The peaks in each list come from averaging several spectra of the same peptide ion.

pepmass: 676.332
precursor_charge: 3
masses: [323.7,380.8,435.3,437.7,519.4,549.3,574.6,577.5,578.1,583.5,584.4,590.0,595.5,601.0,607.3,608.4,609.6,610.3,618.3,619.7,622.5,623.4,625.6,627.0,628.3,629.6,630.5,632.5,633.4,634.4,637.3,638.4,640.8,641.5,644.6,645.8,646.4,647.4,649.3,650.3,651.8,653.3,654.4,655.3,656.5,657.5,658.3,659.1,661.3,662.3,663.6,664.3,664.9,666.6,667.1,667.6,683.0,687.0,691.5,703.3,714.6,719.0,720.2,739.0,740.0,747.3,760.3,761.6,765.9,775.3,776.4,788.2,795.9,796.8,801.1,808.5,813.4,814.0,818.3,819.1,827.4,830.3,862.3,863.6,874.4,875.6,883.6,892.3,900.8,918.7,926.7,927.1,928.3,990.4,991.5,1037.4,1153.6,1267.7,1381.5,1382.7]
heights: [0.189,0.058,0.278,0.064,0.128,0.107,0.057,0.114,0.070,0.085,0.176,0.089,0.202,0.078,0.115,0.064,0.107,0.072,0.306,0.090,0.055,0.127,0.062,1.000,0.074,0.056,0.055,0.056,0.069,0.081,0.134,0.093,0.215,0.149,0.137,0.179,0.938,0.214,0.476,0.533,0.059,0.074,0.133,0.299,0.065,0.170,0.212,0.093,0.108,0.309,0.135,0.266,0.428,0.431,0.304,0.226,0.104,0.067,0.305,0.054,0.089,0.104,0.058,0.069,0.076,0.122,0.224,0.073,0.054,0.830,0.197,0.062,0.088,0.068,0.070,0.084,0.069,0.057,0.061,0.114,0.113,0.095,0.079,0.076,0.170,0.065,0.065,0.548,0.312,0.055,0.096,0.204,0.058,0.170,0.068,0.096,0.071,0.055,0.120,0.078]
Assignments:
- 435.3: y3 +PYR
- 549.3: y4 +N
- 646.4: y5 +P
- 323.7: y5++
- 760.3: y6 +N
- 380.8: y6++
- 874.4: y7 +N
- 437.7: y7++
- 1037.4: y8 +Y
- 519.4: y8++
- 583.5: y9++ +Q
- 627.0: y10++ +S
- 719.0: y12++ +AI
- 827.4: y14++ +C(+57.02)G
- 900.8: y15++ +F
- 662.3: b6
- 775.3: b7 +I
- 862.3: b8 +S
- 990.4: b9 +Q
- 1153.6: b10 +Y
- 577.5: b10++
- 1267.7: b11 +N
- 1381.5: b12 +N
- 691.5: b12++
- 740.0: b13++ +P
- 927.1: b16++ +NPY
- 628.3: y5-H2O
- 634.4: b11++ or a6
- 747.3: y13++ or a7
- 647.4: y5 M+1
- 776.4: b7 M+1
- 875.6: y7 M+1
- 991.5: b9 M+1
- 1382.7: b12 M+1
Top candidate: IIFC(+57.02)GAISQYNNPNPYR
Estimated probability: 99%
PTMs: carbamidomethylation on C4; Calculated monoisotopic mass: 2025.9731 Da; Explained intensity: 44%; Residues the ladder does not order: C4-G5, P15-Y16

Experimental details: Sample origin: Schizosaccharomyces pombe. Fragmentation by CID. Fragments were measured at unit resolution, so match them within 0.5 m/z.